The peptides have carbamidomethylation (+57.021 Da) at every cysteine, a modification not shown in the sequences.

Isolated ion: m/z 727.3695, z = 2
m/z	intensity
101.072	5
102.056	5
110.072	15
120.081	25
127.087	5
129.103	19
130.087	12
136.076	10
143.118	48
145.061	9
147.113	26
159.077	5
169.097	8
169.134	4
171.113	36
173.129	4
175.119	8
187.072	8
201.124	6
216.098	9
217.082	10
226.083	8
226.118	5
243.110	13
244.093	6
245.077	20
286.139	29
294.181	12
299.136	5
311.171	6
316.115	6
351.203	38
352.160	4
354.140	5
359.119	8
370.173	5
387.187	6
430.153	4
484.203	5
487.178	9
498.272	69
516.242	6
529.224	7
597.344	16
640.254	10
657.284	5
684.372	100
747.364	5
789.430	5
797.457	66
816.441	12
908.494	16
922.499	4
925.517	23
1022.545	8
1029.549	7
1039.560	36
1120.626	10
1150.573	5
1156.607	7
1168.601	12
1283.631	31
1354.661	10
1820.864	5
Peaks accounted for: y1 at 147.11 | y2 at 294.18 | y3 at 351.20 | y4 at 498.27 | y5 at 597.34 | y6 at 684.37 | y7 at 797.46 | y8 at 925.52 | y9 at 1039.56 | y10 at 1168.60 | y11 at 1283.63 | y12 at 1354.66 | b2 at 171.11 | b3 at 286.14 | b5 at 529.22 | b6 at 657.28 | y1-H2O at 129.10 | y1-NH3 at 130.09 | y8-NH3 at 908.49 | b6-NH3 at 640.25 | a2 at 143.12 | AD-CO internal at 159.08 | IS-CO internal at 173.13 | AD internal at 187.07 | IS internal at 201.12 | EN-CO internal at 216.10 | DE-CO internal at 217.08 | EN-H2O internal at 226.08 | NQ internal at 243.11 | EN internal at 244.09 | DE internal at 245.08 | ADE internal at 316.12 | DEN internal at 359.12 | DENQ internal at 487.18 | imm. Q at 101.07 | imm. E at 102.06 | imm. F at 120.08
Candidates, best first: {"VADENQISVFGFK": 0.99}
Chemical formula: C66H100N16O21 | Calculated mass: 1452.7249 Da | Precursor mass error: -0.3 ppm | From protein: 40S ribosomal protein S24 (Tb10.6k15.3340, Q38AM9) | Taxon: Trypanosoma brucei | Residues whose order the peaks leave open: none

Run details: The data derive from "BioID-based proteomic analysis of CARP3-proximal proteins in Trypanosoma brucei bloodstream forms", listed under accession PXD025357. The origin of the sample is Trypanosoma brucei. Sample details: material: cells; time: bloodstream form. Enzyme used for proteolysis: trypsin. The mass spectrometer was Q Exactive. Fragment m/z values are singly charged equivalents where a charge could be assigned, and as recorded otherwise.